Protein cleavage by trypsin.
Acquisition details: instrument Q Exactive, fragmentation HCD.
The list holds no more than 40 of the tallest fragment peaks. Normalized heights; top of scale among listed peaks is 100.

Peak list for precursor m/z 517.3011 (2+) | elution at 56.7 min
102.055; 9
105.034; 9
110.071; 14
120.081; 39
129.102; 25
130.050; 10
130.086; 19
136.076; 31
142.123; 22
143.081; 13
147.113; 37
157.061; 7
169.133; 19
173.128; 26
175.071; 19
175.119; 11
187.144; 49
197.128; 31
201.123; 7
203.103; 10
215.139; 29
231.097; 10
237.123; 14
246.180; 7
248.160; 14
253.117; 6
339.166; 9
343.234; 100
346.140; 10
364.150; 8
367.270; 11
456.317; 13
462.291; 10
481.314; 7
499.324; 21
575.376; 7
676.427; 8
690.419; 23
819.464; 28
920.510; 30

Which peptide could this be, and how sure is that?
ITESFLPVK [99%]

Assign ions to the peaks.
147.113 -> y(1), 246.180 -> y(2), 343.234 -> y(3), 456.317 -> y(4), 690.419 -> y(6), 819.464 -> y(7), 920.510 -> y(8), 215.139 -> b(2), 129.102 -> y(1)-H2O, 130.086 -> y(1)-NH3, 197.128 -> b(2)-H2O, 187.144 -> a(2), 203.103 -> TE-CO internal, 231.097 -> TE internal, 346.140 -> ESF-H2O internal, 364.150 -> ESF internal, 102.055 -> E immonium, 120.081 -> F immonium

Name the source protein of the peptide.
MIP15309p (kuk-RB, D3DML4), residues 96 to 104; it is shared, with other genes numbering 1.

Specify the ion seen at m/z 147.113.
The signal at m/z 147.113 corresponds to y(1), namely the last residue (K), charge 1+.

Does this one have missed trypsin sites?
No, none.